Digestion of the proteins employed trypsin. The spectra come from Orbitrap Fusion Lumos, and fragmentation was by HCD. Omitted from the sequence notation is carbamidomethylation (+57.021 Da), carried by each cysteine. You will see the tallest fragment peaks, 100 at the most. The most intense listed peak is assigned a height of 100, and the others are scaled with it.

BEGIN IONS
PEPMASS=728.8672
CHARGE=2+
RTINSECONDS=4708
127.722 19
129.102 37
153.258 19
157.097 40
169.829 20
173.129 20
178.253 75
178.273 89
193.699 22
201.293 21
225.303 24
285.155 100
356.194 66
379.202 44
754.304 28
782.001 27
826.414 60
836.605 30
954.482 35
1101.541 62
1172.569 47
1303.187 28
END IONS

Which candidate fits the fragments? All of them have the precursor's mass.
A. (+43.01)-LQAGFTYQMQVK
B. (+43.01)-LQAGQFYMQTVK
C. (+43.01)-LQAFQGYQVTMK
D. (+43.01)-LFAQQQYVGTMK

Option C. The counts of b and y ions that match are 5 for A, 5 for B, 7 for C and 4 for D.

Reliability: probable
Peak labels: 379.202: y3; 826.414: y7; 1101.541: y9; 1172.569: y10; 157.097: b1; 285.155: b2; 356.194: b3; 129.102: a1